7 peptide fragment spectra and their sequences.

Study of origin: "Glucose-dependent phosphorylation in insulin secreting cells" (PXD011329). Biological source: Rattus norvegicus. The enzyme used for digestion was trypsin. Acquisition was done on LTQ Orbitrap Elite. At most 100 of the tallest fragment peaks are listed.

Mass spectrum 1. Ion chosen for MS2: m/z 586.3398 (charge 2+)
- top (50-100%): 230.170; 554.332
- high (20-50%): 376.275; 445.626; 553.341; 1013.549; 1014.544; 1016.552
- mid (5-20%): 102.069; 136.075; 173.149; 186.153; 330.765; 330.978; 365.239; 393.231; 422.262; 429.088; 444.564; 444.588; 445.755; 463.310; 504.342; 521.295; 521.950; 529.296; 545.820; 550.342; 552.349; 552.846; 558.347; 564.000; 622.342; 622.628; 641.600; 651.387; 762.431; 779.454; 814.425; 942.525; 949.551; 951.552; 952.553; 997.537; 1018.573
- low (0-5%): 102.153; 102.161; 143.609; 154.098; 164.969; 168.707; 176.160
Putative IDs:
1. [TMT6plex]-AFSSSSK[TMT6plex] (0.90)
Marked peaks: 230.170 = intact tag, 376.275 = y1, 463.310 = y2, 550.342 = y3, 622.342 = b4

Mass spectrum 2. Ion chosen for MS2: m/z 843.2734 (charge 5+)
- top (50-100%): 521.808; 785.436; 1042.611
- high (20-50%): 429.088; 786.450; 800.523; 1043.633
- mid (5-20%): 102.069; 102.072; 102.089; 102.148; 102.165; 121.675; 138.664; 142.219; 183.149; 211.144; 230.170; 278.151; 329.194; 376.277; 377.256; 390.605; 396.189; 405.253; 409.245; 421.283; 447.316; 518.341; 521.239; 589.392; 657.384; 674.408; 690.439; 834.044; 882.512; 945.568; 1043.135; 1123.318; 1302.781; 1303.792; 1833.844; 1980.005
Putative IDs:
1. [TMT6plex]-ASPATQPPPLLPPSNPGPDATVVGSAPTPLLPPSATAAAK[TMT6plex] (0.90)
Marked peaks: 183.149 = internal PL-CO, 211.144 = internal PL, 230.170 = intact tag, 376.277 = y1, 396.189 = internal PPSN, 405.253 = internal PPPL, 409.245 = internal PTPL, 421.283 = internal PPLL, 447.316 = y2, 518.341 = y3, 521.808 = y9++, 589.392 = y4, 657.384 = b5, 674.408 = y12-H2O++, 690.439 = y5, 785.436 = b6, 945.568 = y8, 1042.611 = y9, 1302.781 = b11, 1303.792 = b11 M+1

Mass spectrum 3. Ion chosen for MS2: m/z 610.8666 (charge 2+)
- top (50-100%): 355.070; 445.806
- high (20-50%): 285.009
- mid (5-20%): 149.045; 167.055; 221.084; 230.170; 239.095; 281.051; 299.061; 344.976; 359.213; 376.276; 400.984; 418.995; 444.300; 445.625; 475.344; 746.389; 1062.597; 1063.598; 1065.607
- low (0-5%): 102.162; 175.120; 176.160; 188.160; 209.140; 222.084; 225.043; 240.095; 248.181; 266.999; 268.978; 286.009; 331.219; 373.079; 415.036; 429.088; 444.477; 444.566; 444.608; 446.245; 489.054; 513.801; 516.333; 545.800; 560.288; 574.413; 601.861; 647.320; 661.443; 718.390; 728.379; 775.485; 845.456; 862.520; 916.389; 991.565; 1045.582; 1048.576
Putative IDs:
1. [TMT6plex]-ESNSVVK[TMT6plex] (0.90)
Marked peaks: 230.170 = intact tag, 331.219 = a1, 359.213 = b1, 376.276 = y1, 446.245 = b2, 475.344 = y2, 560.288 = b3, 574.413 = y3, 601.861 = prec-H2O++, 647.320 = b4, 661.443 = y4, 718.390 = a5, 728.379 = b5-H2O, 746.389 = b5, 775.485 = y5, 845.456 = b6, 862.520 = y6

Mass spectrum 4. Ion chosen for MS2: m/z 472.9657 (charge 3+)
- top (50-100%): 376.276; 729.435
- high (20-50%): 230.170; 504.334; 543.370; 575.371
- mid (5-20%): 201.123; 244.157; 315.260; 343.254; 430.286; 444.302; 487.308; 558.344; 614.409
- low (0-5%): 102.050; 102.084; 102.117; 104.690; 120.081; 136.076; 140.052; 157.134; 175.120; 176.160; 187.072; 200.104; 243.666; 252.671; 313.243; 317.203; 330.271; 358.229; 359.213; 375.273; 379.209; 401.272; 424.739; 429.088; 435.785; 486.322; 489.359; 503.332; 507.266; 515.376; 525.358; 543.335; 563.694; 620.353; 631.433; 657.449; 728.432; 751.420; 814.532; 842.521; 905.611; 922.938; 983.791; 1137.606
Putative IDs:
1. [TMT6plex]-ISLADIAQK[TMT6plex] (0.99)
Marked peaks: 187.072 = internal AD, 200.104 = internal AQ, 201.123 = internal SL, 230.170 = intact tag, 244.157 = y2-NH3++, 252.671 = y2++, 315.260 = a1, 343.254 = b1, 376.276 = y1, 430.286 = b2, 486.322 = y2-H2O, 487.308 = y2-NH3, 504.334 = y2, 515.376 = a3, 525.358 = b3-H2O, 543.370 = b3, 558.344 = y3-NH3, 575.371 = y3, 614.409 = b4, 729.435 = b5, 842.521 = b6

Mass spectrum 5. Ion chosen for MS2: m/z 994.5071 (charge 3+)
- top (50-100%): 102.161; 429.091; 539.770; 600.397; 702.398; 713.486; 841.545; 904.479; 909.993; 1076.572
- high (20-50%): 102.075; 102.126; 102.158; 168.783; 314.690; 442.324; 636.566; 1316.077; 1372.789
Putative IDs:
1. [TMT6plex]-LVASLQDSSLEEEQFTAAMQTQGLR (0.90)
Marked peaks: 442.324 = b2, 600.397 = b4, 702.398 = y6, 713.486 = b5, 841.545 = b6, 904.479 = y8, 1076.572 = y10, 1372.789 = b11

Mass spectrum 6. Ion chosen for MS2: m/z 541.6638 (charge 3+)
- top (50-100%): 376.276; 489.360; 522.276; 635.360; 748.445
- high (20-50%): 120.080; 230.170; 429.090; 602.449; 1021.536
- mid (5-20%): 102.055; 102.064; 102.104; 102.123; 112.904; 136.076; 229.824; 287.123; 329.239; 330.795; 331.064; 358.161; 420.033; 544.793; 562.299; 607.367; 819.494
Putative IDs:
1. [TMT6plex]-YEILASDLLK[TMT6plex] (0.99)
Marked peaks: 102.055 = immonium E, 136.076 = immonium Y, 230.170 = intact tag, 376.276 = y1, 489.360 = y2, 522.276 = b2, 602.449 = y3, 607.367 = a3, 635.360 = b3, 748.445 = b4, 1021.536 = b7

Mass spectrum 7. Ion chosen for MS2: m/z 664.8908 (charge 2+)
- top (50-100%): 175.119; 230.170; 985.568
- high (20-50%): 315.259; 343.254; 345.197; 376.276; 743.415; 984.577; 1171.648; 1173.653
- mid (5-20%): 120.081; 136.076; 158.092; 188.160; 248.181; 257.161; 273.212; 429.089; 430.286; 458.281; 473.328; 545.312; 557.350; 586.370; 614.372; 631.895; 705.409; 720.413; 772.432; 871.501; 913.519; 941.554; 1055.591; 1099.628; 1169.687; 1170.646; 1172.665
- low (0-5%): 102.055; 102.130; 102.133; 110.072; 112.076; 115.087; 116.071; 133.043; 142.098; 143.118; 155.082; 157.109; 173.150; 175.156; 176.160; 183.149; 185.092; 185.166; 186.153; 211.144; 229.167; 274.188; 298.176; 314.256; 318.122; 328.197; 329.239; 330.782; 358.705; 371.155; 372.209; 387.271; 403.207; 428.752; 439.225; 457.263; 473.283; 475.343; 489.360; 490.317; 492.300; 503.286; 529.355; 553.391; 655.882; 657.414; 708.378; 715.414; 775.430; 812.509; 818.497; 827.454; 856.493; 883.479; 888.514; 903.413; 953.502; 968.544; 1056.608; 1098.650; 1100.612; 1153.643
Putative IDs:
1. [TMT6plex]-DLVGELGAAVR (0.99)
Marked peaks: 102.055 = immonium E, 157.109 = y1-H2O, 158.092 = y1-NH3, 175.119 = y1, 230.170 = intact tag, 257.161 = y2-NH3, 274.188 = y2, 328.197 = y3-NH3, 345.197 = b1, 430.286 = a2, 458.281 = b2, 473.283 = y5, 529.355 = a3, 557.350 = b3, 586.370 = y6, 614.372 = b4, 655.882 = prec-H2O++, 715.414 = y7, 743.415 = b5, 772.432 = y8, 856.493 = b6, 871.501 = y9, 913.519 = b7, 984.577 = y10, 1055.591 = b9